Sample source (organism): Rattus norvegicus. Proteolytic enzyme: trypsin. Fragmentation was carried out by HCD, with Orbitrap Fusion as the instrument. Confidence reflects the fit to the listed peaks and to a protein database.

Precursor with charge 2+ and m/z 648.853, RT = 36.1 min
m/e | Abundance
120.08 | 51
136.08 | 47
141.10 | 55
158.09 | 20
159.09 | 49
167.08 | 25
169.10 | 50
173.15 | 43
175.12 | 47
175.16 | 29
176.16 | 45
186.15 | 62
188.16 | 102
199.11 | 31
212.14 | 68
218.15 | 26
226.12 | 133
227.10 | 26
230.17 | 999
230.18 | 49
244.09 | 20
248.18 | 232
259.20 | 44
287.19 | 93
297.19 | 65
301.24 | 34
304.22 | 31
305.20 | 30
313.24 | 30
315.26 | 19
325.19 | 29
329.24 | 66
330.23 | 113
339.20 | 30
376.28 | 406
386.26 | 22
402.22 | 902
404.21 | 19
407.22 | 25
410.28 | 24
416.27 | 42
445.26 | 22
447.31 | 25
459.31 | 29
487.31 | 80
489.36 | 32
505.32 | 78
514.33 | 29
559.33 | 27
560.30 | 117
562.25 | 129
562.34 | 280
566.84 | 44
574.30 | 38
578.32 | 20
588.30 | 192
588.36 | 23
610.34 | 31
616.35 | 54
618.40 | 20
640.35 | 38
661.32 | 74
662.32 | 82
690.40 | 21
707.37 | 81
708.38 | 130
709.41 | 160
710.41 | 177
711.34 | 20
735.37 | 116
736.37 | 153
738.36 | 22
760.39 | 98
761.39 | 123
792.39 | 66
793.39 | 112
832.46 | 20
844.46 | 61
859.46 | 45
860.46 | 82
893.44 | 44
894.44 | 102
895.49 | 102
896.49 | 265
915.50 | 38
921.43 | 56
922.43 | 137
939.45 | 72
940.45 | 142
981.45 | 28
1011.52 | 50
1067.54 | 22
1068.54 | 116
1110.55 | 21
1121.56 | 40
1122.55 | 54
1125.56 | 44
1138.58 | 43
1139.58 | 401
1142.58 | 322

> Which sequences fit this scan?
(+229.16)-GDWFGEK(+229.16) (confident, 99%)

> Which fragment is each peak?
376.28 = y1; 505.32 = y2; 562.34 = y3; 709.41 = y4; 895.49 = y5; 287.19 = b1; 402.22 = b2; 588.30 = b3; 735.37 = b4; 792.39 = b5; 921.43 = b6; 487.31 = y2-H2O; 259.20 = a1; 560.30 = a3; 707.37 = a4; 893.44 = a6; 120.08 = imm(F); 159.09 = imm(W); 230.17 = whole tag
Another precursor seems to contribute: (+229.16)-VETIGDAYC(+57.02)VAGGLHR/3 at m/z 649.67, with 175.12 = y1; 559.33 = b3; 610.34 = y6; 844.46 = b6; 915.50 = b7